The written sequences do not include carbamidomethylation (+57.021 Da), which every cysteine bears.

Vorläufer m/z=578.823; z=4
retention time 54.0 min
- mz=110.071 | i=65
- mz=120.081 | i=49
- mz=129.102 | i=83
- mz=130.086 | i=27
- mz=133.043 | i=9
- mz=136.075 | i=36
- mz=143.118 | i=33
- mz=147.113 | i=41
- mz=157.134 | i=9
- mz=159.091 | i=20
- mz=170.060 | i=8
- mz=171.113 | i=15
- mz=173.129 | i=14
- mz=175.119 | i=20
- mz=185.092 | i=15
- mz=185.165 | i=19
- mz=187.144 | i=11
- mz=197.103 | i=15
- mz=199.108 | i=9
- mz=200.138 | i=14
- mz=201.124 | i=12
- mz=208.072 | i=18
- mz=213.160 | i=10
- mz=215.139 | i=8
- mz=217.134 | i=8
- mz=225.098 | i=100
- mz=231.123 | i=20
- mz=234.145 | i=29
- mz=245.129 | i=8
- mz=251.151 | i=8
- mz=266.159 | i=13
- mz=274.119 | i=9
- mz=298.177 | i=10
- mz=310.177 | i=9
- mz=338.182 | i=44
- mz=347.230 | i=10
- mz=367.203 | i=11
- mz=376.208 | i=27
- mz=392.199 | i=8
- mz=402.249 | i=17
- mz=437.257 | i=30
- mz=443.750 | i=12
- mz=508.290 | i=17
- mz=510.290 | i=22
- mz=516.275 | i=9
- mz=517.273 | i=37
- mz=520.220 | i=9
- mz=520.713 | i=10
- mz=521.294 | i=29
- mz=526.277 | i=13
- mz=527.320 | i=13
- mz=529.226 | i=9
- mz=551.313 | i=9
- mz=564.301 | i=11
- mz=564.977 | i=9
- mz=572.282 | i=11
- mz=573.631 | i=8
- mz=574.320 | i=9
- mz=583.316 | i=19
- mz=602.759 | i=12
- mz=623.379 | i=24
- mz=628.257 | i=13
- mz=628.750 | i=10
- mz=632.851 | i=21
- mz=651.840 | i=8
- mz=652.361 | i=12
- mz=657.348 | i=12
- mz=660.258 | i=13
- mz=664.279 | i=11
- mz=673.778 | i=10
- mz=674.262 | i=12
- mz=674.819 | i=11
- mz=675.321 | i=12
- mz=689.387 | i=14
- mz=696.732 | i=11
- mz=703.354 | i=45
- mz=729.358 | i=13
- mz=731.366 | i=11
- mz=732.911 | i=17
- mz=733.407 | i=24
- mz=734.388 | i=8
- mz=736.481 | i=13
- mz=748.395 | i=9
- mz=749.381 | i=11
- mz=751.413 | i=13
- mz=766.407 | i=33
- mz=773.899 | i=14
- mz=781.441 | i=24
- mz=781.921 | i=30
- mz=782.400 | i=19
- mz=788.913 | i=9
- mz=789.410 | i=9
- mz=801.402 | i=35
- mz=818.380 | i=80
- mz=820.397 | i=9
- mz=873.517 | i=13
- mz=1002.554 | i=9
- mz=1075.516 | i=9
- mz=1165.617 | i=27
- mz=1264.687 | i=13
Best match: SHLVAKDPSLVYEHLLYLSK
Estimated confidence: 99%
Molecular formula: C108H170N26O30; Bonds covered: 17 of 19; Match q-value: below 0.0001; Protein match: Sperm-associated antigen 1 (Spag1, Q80ZX8); Position in protein: 834-853; Taxon: Mus musculus; Observed mass: 2311.263 Da; Order taken from the database: S1-H2, K6-D7
Matched peaks: imm(H) (110.071) | y1-18 (129.102) | y1-17 (130.086) | imm(Y) (136.075) | internal VA-28 (143.118) | y1 (147.113) | internal VA (171.113) | internal SL-28 (173.129) | internal PS (185.092) | internal LV-28 (185.165) | a2 (197.103) | internal AK (200.138) | internal SL (201.124) | internal LV (213.160) | b2 (225.098) | y2 (234.145) | internal HL (251.151) | internal PSL (298.177) | b6-17^2 (310.177) | b3 (338.182) | y3 (347.230) | b7-18^2 (367.203) | b7^2 (376.208) | b4 (437.257) | b5 (508.290) | y4 (510.290) | b10-17^2 (516.275) | y13^3 (521.294) | b14^3 (526.277) | b11^2 (574.320) | y9^2 (583.316) | y5 (623.379) | y10^2 (632.851) | y11^2 (689.387) | y18^3 (696.732) | y12^2 (732.911) | b7-18 (733.407) | b7-17 (734.388) | b7 (751.413) | y13^2 (781.441) | b14^2 (788.913) | b14^2 13C (789.410) | y7 (873.517) | y8 (1002.554) | y9 (1165.617) | y10 (1264.687)

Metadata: Organisms in this study: Homo sapiens and Mus musculus. Sample details: strain: C57BL/6; material: cerebellum; genotype: Sacs knockout; extract: whole tissue lysate (8 M urea); method: Orbitrap Exploris 480. The digest was prepared with trypsin. The fragmentation method was HCD.